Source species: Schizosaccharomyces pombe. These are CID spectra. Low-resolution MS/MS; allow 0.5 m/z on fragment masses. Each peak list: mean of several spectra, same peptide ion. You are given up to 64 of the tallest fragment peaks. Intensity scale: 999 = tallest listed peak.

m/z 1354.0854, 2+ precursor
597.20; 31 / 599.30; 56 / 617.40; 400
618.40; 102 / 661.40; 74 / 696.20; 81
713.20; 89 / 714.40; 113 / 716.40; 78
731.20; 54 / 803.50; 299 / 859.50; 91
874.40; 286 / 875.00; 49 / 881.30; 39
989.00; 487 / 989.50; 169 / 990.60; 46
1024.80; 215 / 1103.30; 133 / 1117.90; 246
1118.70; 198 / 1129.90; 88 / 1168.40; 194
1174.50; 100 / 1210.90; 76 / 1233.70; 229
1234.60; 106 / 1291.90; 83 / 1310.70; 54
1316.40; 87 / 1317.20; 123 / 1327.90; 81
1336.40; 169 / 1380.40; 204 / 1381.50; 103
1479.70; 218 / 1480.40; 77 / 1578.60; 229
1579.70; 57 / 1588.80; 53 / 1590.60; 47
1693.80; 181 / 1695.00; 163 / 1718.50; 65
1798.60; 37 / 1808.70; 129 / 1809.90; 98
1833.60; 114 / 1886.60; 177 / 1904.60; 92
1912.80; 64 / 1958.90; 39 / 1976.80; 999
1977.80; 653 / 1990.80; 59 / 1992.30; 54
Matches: {"ENETGEAPADDVVM[+15.9949]DEDASVSQVQR": "99%"}
PTMs: oxidation on M14
Monoisotopic mass: 2706.1563 Da
Matched intensity: 77%
Protein: Cell division cycle protein 48 (cdc48, Q9P3A7)
Position in protein: 729-753
Peak labels: y5-H2O = 599.30, y5 = 617.40, y5 isotope = 618.40, b7-H2O = 713.20, b7-NH3 = 714.40, y6 = 716.40, b7 = 731.20, y7 = 803.50, y8 = 874.40, b9-H2O = 881.30, y18++ = 989.00, y9 = 989.50, y9 isotope = 990.60, y19++ = 1024.80, y21++ = 1117.90, y22++ = 1168.40, y11 = 1233.70, y11 isotope = 1234.60, b13-NH3 = 1310.70, y12 = 1380.40, y12 isotope = 1381.50, y13 = 1479.70, y14 = 1578.60, y14 isotope = 1579.70, y15 = 1693.80, y15 isotope = 1695.00, b16 = 1718.50, y16 = 1808.70, b17 = 1833.60, b18-H2O = 1886.60, b18 = 1904.60, y18-H2O = 1958.90, y18 = 1976.80, y18 isotope = 1977.80